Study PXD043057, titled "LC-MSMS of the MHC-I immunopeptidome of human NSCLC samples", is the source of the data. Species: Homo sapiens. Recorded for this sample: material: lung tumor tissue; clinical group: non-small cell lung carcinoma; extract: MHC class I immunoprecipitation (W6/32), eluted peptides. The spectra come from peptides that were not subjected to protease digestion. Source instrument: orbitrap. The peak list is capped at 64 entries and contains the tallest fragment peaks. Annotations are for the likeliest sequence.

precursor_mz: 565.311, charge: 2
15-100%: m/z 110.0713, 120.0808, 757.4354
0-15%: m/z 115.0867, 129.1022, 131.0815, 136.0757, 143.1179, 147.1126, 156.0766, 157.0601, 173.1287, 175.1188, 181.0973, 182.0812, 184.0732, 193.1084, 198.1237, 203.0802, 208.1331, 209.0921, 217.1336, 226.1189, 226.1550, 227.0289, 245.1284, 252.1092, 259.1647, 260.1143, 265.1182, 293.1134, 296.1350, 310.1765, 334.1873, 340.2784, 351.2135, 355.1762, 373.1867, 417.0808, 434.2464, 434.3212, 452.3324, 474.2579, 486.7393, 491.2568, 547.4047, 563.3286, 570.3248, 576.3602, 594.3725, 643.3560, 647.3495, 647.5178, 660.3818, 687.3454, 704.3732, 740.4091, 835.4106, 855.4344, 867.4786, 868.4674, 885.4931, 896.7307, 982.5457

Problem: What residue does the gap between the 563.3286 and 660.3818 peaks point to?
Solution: The gap comes to 97.0532. The residue that fits is proline (P), residue mass 97.0528.

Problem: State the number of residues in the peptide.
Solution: 9 amino acid residues.

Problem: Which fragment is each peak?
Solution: y1+ +Y (182.0812), y2+ +K (310.1765), y4+ +RP (563.3286), y5+ +P (660.3818), y6+ +P (757.4354), y7+ +Q (885.4931), y8+ +P (982.5457), b2+ +FP (245.1284), b3+ +Q (373.1867), y5-NH3+ (643.3560), y6-NH3+ (740.4091), y7-NH3+ (868.4674), b3-H2O+ (355.1762), a2+ (217.1336), internal PQ-CO (198.1237), internal PQ (226.1189), internal PK (226.1550), internal PPR (351.2135), internal PPRPK (576.3602), Imm-F (120.0808), Imm-Y (136.0757)

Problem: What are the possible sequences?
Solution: FPQPPRPKY
Probability: 0.99
Close rivals: none found